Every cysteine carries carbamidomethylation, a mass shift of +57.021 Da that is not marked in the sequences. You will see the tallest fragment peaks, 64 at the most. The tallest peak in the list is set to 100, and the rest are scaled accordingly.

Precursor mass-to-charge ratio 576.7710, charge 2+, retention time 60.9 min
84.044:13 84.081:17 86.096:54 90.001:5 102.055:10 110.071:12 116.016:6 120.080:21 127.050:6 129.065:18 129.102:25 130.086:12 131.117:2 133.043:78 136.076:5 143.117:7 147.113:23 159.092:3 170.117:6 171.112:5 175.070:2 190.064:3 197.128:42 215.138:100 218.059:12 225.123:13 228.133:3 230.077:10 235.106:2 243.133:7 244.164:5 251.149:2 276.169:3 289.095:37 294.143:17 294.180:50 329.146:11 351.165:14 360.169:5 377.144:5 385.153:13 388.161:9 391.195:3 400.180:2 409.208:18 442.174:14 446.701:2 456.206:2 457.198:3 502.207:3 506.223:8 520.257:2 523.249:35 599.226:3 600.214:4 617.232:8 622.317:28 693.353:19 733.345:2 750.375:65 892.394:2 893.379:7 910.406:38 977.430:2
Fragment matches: 147.113: y1, 294.180: y2, 409.208: y3, 523.249: y4, 622.317: y5, 693.353: y6, 750.375: y7, 910.406: y8, 243.133: b2, 129.102: y1-H2O, 130.086: y1-NH3, 276.169: y2-H2O, 391.195: y3-H2O, 506.223: y4-NH3, 733.345: y7-NH3, 892.394: y8-H2O, 893.379: y8-NH3, 446.701: y8-H2O²⁺, 225.123: b2-H2O, 385.153: b3-H2O, 442.174: b4-H2O, 102.055: a1, 215.138: a2, 129.065: int. GA, 143.117: int. AV-CO, 171.112: int. AV, 190.064: int. CG-CO, 218.059: int. CG, 228.133: int. GAV, 230.077: int. ND, 289.095: int. CGA, 329.146: int. VND, 377.144: int. NDF, 388.161: int. CGAV, 400.180: int. AVND, 84.044: immonium E-H2O, 84.081: immonium K-NH3, 86.096: immonium L/I, 120.080: immonium F, 133.043: immonium C(cam)
Call: EICGAVNDFK - 0.99
Modified residues: only the fixed ones
Monoisotopic mass: 1151.5281 Da
Intensity explained: 83%
Bonds covered: 8 of 9
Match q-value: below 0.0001
Taxon: Mytilus edulis
Order not fixed by the main ion series: E1-I2

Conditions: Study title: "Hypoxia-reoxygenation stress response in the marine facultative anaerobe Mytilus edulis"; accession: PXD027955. The analysed material came from Mytilus edulis. The sample: material: digestive gland mitochondria; extract: phosphoprotein enrichment; treatment: normoxic control. Enzymatic digestion was performed using trypsin. MS/MS acquired on Q Exactive.